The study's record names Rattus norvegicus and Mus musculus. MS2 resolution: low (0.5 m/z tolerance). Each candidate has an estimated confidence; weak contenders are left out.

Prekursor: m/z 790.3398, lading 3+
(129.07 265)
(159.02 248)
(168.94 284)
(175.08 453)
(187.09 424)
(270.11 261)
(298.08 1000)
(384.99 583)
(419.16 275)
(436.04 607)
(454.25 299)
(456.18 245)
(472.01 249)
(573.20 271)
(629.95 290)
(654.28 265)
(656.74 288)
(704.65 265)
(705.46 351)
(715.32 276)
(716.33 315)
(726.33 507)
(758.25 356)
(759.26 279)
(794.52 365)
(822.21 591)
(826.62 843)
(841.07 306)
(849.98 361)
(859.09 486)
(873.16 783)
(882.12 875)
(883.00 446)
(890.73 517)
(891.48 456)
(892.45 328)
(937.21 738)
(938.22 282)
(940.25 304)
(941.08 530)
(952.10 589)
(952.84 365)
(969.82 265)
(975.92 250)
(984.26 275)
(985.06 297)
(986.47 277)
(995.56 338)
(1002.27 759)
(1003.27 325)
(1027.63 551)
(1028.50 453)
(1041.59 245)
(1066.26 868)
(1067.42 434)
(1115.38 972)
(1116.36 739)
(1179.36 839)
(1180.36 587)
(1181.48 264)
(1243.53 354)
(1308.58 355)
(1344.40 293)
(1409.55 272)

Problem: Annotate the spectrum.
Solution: y8 at 1066.26; y13++ at 826.62; y9 at 1179.36; y7 at 937.21; y6 at 822.21; y9 iso1 at 1180.36; b4-H2O at 384.99; y17++ at 1027.63; y14++ at 890.73; y1 at 175.08; y8 iso1 at 1067.42; b2 at 187.09; y15++ at 940.25; b2-H2O at 168.94; y7 iso1 at 938.22; y3 at 419.16; y16++ at 984.26; y10++ at 654.28; y11++ at 704.65; b17++ at 975.92; b5-H2O at 472.01; a2 at 159.02

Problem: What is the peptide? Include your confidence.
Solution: {"EGESSVENETKLEDQM[+15.9949]QEDR": "99%"}

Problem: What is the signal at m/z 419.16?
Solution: The ion observed at m/z 419.16 is y3. It represents the last 3 residues (EDR), charge 1+.

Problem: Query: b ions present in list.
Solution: b2 and b17.

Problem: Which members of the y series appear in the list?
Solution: y1, y3, y6, y7, y8, y9, y10, y11, y13, y14, y15, y16 and y17.